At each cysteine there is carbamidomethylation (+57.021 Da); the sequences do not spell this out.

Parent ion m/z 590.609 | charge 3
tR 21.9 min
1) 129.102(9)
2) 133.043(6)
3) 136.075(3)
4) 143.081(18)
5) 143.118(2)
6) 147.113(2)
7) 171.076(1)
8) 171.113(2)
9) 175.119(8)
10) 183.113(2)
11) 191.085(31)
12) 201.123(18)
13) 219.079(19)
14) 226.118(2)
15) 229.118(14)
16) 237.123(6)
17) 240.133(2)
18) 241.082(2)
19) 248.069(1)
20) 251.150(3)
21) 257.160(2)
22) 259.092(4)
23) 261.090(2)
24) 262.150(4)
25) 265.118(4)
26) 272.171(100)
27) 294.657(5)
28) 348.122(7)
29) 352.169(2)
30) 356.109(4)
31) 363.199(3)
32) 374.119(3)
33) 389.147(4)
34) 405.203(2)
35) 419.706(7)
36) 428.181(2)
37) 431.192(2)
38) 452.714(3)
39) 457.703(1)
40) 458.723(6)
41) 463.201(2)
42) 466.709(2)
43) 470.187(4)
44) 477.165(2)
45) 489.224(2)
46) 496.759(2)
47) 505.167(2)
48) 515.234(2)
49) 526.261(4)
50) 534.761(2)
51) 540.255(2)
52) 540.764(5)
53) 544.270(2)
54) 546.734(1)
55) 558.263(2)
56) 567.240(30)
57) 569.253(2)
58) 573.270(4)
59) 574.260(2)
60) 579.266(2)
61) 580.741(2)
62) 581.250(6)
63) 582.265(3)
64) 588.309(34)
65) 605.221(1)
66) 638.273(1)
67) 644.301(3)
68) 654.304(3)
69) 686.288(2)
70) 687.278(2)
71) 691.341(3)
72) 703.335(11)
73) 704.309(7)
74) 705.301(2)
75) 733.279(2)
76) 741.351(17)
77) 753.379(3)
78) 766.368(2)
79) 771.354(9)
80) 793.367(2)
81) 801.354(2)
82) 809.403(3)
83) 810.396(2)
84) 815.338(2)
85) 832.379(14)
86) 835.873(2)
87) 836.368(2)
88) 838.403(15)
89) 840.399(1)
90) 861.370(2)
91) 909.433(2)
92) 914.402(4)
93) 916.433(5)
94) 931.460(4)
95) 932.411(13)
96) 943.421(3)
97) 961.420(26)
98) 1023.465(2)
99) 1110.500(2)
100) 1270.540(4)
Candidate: VECSEQKAPPAGEDPR [0.99]
Molecular formula: C72H116N22O28S
Explained intensity: 45%
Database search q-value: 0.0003
Precursor neutral mass: 1768.805 Da
Assigned peaks:
133.04	immonium C(cam)
175.12	y1
201.12	a2
226.12	int. PAG
229.12	b2
272.17	y2
389.15	b3
419.71	y8²⁺
431.19	b7²⁺
457.70	b8-H2O²⁺
466.71	b8²⁺
470.19	int. PAGED
505.17	int. CSEQ
515.23	b9²⁺
567.24	int. PPAGED
605.22	b5
644.30	y6
691.34	y13²⁺
733.28	b6
741.35	y7
771.35	y14²⁺
835.87	y15²⁺
836.37	y15²⁺+i
838.40	y8
861.37	b7
909.43	y9
914.40	b8-H2O
932.41	b8
Probably mixed in: TYYVNHNNR, 2+, precursor 590.78. Ions: b2 265.12, b3 428.18, y5 654.30, y6 753.38, y7 916.43

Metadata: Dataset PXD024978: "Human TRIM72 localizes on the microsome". The sample was sourced from Homo sapiens. Sample conditions: strain: HEK293T; material: TRIM72-bound microvesicle fraction (size exclusion chromatography); genotype: overexpression of 2xStrep-tagged human TRIM72; time: 48 h after transfection; extract: streptactin affinity purification and size exclusion fraction, FASP digest. Proteins were proteolysed with trypsin. Run on Q Exactive, fragmented with HCD.